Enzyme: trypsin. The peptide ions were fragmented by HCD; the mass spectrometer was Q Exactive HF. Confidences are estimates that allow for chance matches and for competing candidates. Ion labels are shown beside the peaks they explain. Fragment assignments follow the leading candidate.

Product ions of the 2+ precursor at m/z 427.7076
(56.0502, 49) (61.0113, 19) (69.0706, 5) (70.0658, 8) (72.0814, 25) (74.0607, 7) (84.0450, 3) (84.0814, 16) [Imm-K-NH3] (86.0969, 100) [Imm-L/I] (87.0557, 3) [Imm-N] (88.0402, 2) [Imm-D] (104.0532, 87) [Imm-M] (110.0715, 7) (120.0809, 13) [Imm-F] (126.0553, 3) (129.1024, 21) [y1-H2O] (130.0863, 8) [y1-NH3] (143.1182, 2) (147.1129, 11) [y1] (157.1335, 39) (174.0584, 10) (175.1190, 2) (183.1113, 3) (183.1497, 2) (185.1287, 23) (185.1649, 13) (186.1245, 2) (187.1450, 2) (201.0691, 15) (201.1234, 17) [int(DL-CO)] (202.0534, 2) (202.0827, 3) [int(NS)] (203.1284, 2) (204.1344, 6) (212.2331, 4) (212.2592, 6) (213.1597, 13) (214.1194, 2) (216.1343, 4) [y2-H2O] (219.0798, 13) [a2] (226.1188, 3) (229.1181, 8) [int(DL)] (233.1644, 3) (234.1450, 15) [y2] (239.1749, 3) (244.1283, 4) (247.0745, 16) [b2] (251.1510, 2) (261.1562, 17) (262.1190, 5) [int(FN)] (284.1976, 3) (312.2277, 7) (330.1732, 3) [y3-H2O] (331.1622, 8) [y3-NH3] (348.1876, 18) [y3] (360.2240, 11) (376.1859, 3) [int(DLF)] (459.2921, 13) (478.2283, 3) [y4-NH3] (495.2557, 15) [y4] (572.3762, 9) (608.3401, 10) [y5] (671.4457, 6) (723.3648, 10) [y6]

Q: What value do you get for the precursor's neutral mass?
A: 853.401 Da, calculated as (m/z − 1.00728) × 2.

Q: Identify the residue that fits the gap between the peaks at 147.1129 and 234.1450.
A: With a residue mass of 87.0320, serine (S) matches the gap of 87.0321.

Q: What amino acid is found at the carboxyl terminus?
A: K (lysine).

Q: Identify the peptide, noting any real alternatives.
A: MDLFNSK (very strong)
Probably co-isolated: ALVIVVNK (2+, m/z 428.29): b2 185.1287, y2 261.1562, b3 284.1976, y3 360.2240, y4 459.2921, y5 572.3762, y6 671.4457